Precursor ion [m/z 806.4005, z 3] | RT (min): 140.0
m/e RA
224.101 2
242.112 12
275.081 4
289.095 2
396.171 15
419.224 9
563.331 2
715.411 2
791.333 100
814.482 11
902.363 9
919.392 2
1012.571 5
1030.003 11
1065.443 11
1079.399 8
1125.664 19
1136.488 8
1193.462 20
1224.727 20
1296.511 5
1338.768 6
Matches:
1. GTTVSIRVPTLVNC[+57.0215]QPC[+57.0215]DGSGAK - 0.90
Modified residues: carbamidomethylation on C14 and carbamidomethylation on C17; Theoretical neutral mass: 2416.1839 Da; Intensity explained: 88%; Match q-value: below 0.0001; Protein: Chaperone protein DnaJ (dnaJ, Q88DU3); Location: 134-156; Protein's organism: Pseudomonas putida; Precursor neutral mass: 2416.180 Da; Order not shown by the fragments: G1-V4, S5-R7, P9-T10, P16-D18, G19-K23
What each peak is: [(242.112, "b_3-H2O"), (275.081, "int. NC[+57.0215]"), (289.095, "int. C[+57.0215]Q"), (396.171, "y_8^2"), (419.224, "y_5"), (563.331, "b_11^2"), (715.411, "b_7"), (791.333, "y_8"), (814.482, "b_8"), (902.363, "y_9-NH3"), (919.392, "y_9"), (1012.571, "b_10"), (1030.003, "y_19^2"), (1125.664, "b_11"), (1193.462, "y_11"), (1224.727, "b_12"), (1338.768, "b_13")]

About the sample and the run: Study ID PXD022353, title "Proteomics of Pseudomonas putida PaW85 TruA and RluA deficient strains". Taxonomy: Pseudomonas putida KT2440. Sample details: strain: PaW85 (KT2440 isogenic); material: whole cells; genotype: truA deletion; medium: M9 glucose + casamino acids; time: mid-log phase. Peptides were produced with trypsin as the protease. MS used: LTQ Orbitrap XL.